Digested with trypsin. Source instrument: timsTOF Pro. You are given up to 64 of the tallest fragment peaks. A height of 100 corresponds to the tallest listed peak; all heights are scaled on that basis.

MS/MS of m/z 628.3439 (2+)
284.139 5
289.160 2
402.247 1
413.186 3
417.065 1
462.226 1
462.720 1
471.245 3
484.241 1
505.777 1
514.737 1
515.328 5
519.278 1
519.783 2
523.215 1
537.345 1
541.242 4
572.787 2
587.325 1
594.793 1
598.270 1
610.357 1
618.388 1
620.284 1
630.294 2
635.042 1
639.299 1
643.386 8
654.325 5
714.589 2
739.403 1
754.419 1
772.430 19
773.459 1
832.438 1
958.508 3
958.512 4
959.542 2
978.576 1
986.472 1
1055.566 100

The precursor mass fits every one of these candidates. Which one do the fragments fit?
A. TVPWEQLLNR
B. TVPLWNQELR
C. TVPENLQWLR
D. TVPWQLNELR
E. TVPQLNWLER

Chosen: A (TVPWEQLLNR). Matches among the b and y ions: 7 for A, 2 for B, 2 for C, 3 for D and 2 for E.

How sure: 0.99
Fragment annotation:
int. PW 284.139
y2 289.160
y3 402.247
y7-NH3++ 471.245
y4 515.328
y8-H2O++ 519.278
int. PWEQ 541.242
y5 643.386
int. PWEQL 654.325
y6-H2O 754.419
y6 772.430
y7 958.512
y8 1055.566